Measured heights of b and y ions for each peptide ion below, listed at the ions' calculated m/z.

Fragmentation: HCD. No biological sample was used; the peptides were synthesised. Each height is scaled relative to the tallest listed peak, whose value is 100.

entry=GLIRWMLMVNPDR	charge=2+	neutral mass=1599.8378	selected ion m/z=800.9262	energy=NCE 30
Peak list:
• 175.12 — 100 y1
• 1426.73 — 39 b12
• 1161.55 — 30 y9
• 1214.65 — 20 b10
• 1100.61 — 18 b9
• 975.48 — 10 y8
• 440.30 — 10 b4
• 501.24 — 9 y4
• 659.33 — 8 y10²⁺
• 731.35 — 8 y6
• 387.20 — 8 y3
• 284.20 — 7 b3
• 844.43 — 6 y7
END

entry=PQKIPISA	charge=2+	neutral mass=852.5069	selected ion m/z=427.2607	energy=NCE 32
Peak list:
• 177.09 — 100 y2
• 282.68 — 97 b5²⁺
• 467.30 — 81 b4
• 226.12 — 52 b2
• 354.21 — 41 b3
• 387.22 — 41 y4
• 564.35 — 19 b5
• 339.22 — 12 b6²⁺
• 677.43 — 7 b6
• 628.40 — 7 y6
• 500.31 — 6 y5
• 382.74 — 5 b7²⁺
• 756.46 — 4 y7
• 290.17 — 4 y3
• 234.15 — 2 b4²⁺
• 764.47 — 1 b7
END

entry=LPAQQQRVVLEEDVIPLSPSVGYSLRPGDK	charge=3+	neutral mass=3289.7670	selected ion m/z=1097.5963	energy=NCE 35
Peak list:
• 753.90 — 100 b13²⁺
• 1572.84 — 86 y15
• 1506.79 — 69 b13
• 1275.67 — 62 y12
• 211.14 — 57 b2
• 992.52 — 38 y9
• 510.80 — 30 b9²⁺
• 1020.59 — 30 b9
• 1362.70 — 29 y13
• 416.21 — 19 y4
• 1605.86 — 18 b14
• 461.27 — 16 b8²⁺
• 1718.94 — 15 b15
• 567.34 — 13 b10²⁺
• 921.53 — 13 b8
• 1178.62 — 12 y11
• 282.18 — 12 b3
• 631.86 — 11 b11²⁺
• 1091.58 — 10 y10
• 1133.68 — 10 b10
• 538.30 — 9 b5
• 1262.72 — 9 b11
• 935.49 — 8 y8
• 1475.79 — 8 y14
• 696.39 — 8 b12²⁺
• 822.46 — 7 b7
• 410.24 — 6 b4
• 638.34 — 6 y12²⁺
• 681.85 — 5 y13²⁺
• 147.11 — 3 y1
END

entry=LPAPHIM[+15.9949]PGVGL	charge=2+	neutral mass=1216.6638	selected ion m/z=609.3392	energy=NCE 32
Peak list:
• 465.75 — 100 b9²⁺
• 776.41 — 78 b7
• 189.12 — 70 y2
• 442.27 — 63 y5
• 930.49 — 53 b9
• 1029.56 — 46 b10
• 132.10 — 31 y1
• 388.71 — 26 b7²⁺
• 629.38 — 25 b6
• 211.14 — 21 b2
• 516.29 — 20 b5
• 1086.58 — 18 b11
• 936.50 — 15 y9
• 552.80 — 14 y11²⁺
• 543.79 — 14 b11²⁺
• 515.28 — 12 b10²⁺
• 1007.53 — 11 y10
• 288.19 — 11 y3
• 1104.59 — 10 y11
• 589.30 — 10 y6
• 282.18 — 9 b3
• 437.24 — 6 b8²⁺
• 839.44 — 4 y8
END

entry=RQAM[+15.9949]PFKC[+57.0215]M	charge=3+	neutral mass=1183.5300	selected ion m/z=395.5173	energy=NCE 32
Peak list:
• 356.20 — 100 b3
• 285.17 — 36 b2
• 310.09 — 14 y2
• 150.06 — 12 y1
• 438.18 — 12 y3
• 503.24 — 9 b4
• 682.31 — 9 y5
• 585.25 — 4 y4
• 374.18 — 4 b6²⁺
• 252.12 — 1 b4²⁺
END

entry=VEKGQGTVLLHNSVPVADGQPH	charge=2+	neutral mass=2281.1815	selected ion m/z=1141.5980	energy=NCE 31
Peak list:
• 253.13 — 100 y2
• 820.39 — 59 y8
• 1462.80 — 27 b14
• 438.21 — 26 y4
• 1257.60 — 20 y12
• 156.08 — 17 y1
• 624.27 — 13 y6
• 1162.66 — 13 b11
• 1015.54 — 11 b20²⁺
• 1120.54 — 10 y11
• 1025.60 — 10 b10
• 553.24 — 9 y5
• 1006.50 — 9 y10
• 1027.54 — 8 y20²⁺
• 1370.68 — 8 y13
• 912.51 — 7 b9
• 963.50 — 7 y19²⁺
• 1363.73 — 7 b13
• 1483.77 — 7 y14
• 1276.70 — 6 b12
• 799.43 — 6 b8
• 542.29 — 5 b5
• 919.46 — 5 y9
• 1844.99 — 4 b18
• 700.36 — 4 b7
• 1658.92 — 3 b16
• 1064.06 — 3 b21²⁺
• 1740.90 — 3 y17
• 731.90 — 3 b14²⁺
• 1729.96 — 3 b17
• 381.19 — 2 y3
• 1092.06 — 2 y21²⁺
• 934.98 — 2 y18²⁺
• 414.23 — 2 b4
• 1582.83 — 2 y15
• 599.31 — 2 b6
• 923.00 — 2 b18²⁺
• 229.12 — 2 b2
• 780.43 — 1 b15²⁺
• 951.51 — 1 b19²⁺
• 723.34 — 1 y7
END

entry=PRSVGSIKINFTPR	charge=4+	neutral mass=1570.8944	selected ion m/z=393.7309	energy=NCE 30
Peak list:
• 272.17 — 100 y2
• 634.33 — 40 y5
• 747.41 — 40 y6
• 341.19 — 32 b3
• 175.12 — 30 y1
• 254.16 — 29 b2
• 438.26 — 29 y7²⁺
• 566.83 — 28 y10²⁺
• 373.22 — 27 y3
• 697.40 — 25 b7
• 526.81 — 24 b10²⁺
• 520.29 — 23 y4
• 497.28 — 15 b5
• 469.79 — 14 b9²⁺
• 584.32 — 13 b6
• 875.51 — 13 y7
• 171.10 — 12 b3²⁺
• 440.25 — 12 y12³⁺
• 440.26 — 12 b4
• 600.35 — 11 b11²⁺
• 538.32 — 10 y9²⁺
• 494.80 — 8 y8²⁺
• 413.25 — 7 b8²⁺
• 825.49 — 4 b8
• 492.29 — 4 y13³⁺
• 220.63 — 3 b4²⁺
• 136.59 — 3 y2²⁺
• 260.65 — 3 y4²⁺
• 127.58 — 2 b2²⁺
END